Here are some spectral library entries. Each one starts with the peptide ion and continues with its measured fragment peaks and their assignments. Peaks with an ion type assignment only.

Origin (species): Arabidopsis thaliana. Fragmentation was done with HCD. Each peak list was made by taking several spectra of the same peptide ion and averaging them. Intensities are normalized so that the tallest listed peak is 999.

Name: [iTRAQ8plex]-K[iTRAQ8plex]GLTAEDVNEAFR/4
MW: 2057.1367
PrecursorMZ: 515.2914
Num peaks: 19
102.054 367 immonium E
158.092 301 y1-NH3
173.092 233 int(TA)
175.119 999 y1
226.081 148 int(NE-H2O)
244.093 264 int(NE)
305.160 349 y2-NH3
305.209 221 cleaved tag
322.187 336 y2
369.257 739 b1++
393.223 586 y3
397.767 997 b2++
454.309 370 b3++
495.827 394 b4-H2O++
504.831 272 b4++
522.266 343 y4
619.282 323 y5-NH3
636.309 637 y5
662.385 477 b7++
Confidence: very strong

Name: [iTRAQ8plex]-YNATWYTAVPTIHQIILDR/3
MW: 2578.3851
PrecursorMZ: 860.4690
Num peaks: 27
110.071 558 immonium H
136.075 916 immonium Y
159.091 999 immonium W
175.119 561 y1
181.097 142 int(PT-H2O)
199.108 158 int(PT)
266.124 326 int(HQ)
305.208 104 cleaved tag
379.208 246 int(IHQ)
440.277 123 a1
449.250 169 int(PTIH)
468.273 357 b1
492.291 116 int(IHQI)
516.314 153 y4
577.308 285 int(PTIHQ)
582.316 468 b2
625.357 126 a3
629.396 193 y5
653.353 546 b3
690.391 178 int(PTIHQI)
736.391 732 b4-H2O
754.400 776 b4
757.457 241 y6
894.522 186 y7
912.494 164 a5
940.480 270 b5
1205.702 341 y10
Confidence: very strong

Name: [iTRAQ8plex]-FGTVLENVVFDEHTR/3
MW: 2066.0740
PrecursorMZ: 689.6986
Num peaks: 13
102.054 284 immonium E
110.071 999 immonium H
175.118 559 y1
267.109 340 int(EH)
413.225 375 y3
452.277 502 b1
509.297 399 b2
542.266 684 y4
592.334 698 b3-H2O
610.345 824 b3
691.404 259 b4-H2O
709.414 901 b4
804.361 511 y6
Confidence: very strong

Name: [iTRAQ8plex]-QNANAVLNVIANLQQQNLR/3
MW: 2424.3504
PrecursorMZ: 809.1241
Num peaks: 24
101.071 136 immonium Q
158.092 163 y1-NH3
175.119 430 y1
186.087 299 int(NA)
186.123 190 int(NV-CO)
200.139 213 int(LN-CO)
214.118 123 int(NV)
228.134 378 int(LN)
257.124 177 int(QQ)
288.202 130 y2
299.171 225 int(IAN)
327.202 143 int(VLN)
385.218 102 y3-NH3
433.268 496 b1
530.306 103 y4
547.310 355 b2
618.347 289 b3
658.362 133 y5
732.390 600 b4
775.434 160 a5
786.417 197 y6
803.427 999 b5
902.495 469 b6
1084.582 191 y9
Confidence: very strong

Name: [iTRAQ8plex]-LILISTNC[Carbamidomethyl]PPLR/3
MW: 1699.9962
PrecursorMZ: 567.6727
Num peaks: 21
133.042 91 immonium C(cam)
175.118 207 y1
216.097 31 int(TN)
305.208 79 cleaved tag
308.197 38 int(PPL)
368.229 97 y3-NH3
385.256 119 y3
390.298 100 a1
418.293 999 b1
463.155 30 int(STNC[Carbamidomethyl])
464.293 28 y4-H2O
465.280 182 y4-NH3
482.308 376 y4
503.383 99 a2
531.376 584 b2
642.334 86 y5
644.461 219 b3
739.360 44 y6-NH3
756.380 55 y6
857.439 31 y7
944.467 90 y8
Confidence: very strong